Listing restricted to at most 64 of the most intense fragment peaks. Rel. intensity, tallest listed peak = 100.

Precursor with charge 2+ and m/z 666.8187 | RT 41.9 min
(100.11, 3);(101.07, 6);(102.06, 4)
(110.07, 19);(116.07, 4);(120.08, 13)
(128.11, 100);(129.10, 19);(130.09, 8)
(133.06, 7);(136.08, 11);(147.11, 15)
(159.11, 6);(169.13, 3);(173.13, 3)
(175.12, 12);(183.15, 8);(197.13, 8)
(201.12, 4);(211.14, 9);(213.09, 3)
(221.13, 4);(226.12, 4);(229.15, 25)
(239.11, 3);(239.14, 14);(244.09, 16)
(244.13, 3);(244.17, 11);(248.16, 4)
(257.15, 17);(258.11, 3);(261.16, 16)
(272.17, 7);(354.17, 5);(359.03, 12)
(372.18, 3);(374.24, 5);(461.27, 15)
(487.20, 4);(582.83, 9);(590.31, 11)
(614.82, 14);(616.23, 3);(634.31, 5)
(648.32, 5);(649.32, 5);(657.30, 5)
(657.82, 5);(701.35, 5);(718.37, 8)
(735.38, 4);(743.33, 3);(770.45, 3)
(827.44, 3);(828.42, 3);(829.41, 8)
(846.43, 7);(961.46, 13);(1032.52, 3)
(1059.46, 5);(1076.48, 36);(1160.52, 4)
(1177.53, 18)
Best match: [Acetyl]-ITDDQQESLNK
ID confidence: likely
Other contenders: -
Measured neutral mass: 1331.623 Da
Labelled peaks: imm. Q (101.07), imm. E (102.06), a1 (128.11), y1-H2O (129.10), y1-NH3 (130.09), y1 (147.11), internal SL-CO (173.13), internal SL (201.12), a2 (229.15), b2-H2O (239.14), internal DQ (244.09), y2-NH3 (244.13), b2 (257.15), internal QE (258.11), y2 (261.16), b3-H2O (354.17), b3 (372.18), y3 (374.24), y4 (461.27), y5 (590.31), prec-H2O++ (657.82), y6-NH3 (701.35), y6 (718.37), b6 (743.33), y7-H2O (828.42), y7-NH3 (829.41), y7 (846.43), y8 (961.46), y9-NH3 (1059.46), y9 (1076.48), y10 (1177.53)

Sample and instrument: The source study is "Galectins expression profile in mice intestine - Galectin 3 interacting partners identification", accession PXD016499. Origin (species): Mus musculus. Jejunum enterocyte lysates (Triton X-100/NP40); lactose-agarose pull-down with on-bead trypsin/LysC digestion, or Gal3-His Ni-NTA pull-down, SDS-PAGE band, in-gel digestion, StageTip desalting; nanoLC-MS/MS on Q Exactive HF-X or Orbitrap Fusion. The sample: strain: C57BL/6; material: jejunum enterocytes. The proteins had been digested by trypsin. Fragmentation: HCD.